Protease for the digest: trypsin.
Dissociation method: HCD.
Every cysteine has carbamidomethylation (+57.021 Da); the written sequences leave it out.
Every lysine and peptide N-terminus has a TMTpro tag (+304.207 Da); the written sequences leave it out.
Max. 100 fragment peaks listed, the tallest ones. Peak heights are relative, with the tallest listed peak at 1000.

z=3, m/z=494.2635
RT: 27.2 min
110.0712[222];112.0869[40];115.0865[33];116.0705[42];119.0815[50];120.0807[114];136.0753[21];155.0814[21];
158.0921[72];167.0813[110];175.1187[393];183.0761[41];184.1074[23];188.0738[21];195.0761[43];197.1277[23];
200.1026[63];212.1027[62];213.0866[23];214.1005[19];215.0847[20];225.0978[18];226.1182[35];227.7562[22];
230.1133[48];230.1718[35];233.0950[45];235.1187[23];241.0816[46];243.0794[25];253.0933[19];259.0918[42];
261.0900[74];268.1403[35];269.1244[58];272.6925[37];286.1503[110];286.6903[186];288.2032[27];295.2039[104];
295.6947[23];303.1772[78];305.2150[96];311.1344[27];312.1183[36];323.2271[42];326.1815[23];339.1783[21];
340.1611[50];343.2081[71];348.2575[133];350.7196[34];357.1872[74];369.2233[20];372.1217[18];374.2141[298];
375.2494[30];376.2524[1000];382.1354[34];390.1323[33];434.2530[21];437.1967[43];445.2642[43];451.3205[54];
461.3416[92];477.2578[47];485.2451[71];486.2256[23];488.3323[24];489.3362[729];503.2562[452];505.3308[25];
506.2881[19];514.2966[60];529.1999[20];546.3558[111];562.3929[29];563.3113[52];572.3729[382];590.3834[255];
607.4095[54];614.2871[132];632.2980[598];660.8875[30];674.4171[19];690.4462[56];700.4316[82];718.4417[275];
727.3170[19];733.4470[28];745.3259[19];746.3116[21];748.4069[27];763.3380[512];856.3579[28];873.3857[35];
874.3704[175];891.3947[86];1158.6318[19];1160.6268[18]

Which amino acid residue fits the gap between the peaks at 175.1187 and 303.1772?
For a gap of 128.0585, the match is glutamine (Q), with residue mass 128.0586.

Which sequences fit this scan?
ALTQMEEAQR
Certainty: confident, 99%
Could also be: -

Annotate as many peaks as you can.
mz,ion
112.0869,imm R-NH3
158.0921,y(1)-NH3
175.1187,y(1)
200.1026,int(AQ)
212.1027,int(TQ-H2O)
230.1133,int(TQ)
233.0950,int(ME-CO)
241.0816,int(EE-H2O)
243.0794,int(ME-H2O)
259.0918,int(EE)
261.0900,int(ME)
286.1503,y(2)-NH3
303.1772,y(2)
305.2150,tag ion
348.2575,a(1)
357.1872,y(3)-NH3
372.1217,int(MEE-H2O)
374.2141,y(3)
376.2524,b(1)
390.1323,int(MEE)
437.1967,y(7)-H2O²⁺
461.3416,a(2)
485.2451,y(4)-H2O
486.2256,y(4)-NH3
489.3362,b(2)
503.2562,y(4)
562.3929,a(3)
572.3729,b(3)-H2O
590.3834,b(3)
614.2871,y(5)-H2O
632.2980,y(5)
690.4462,a(4)
700.4316,b(4)-H2O
718.4417,b(4)
745.3259,y(6)-H2O
746.3116,y(6)-NH3
763.3380,y(6)
873.3857,y(7)-H2O
874.3704,y(7)-NH3
891.3947,y(7)

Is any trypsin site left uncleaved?
None present.

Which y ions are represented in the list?
y1, y2, y3, y4, y5, y6 and y7.

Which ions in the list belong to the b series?
b1, b2, b3 and b4.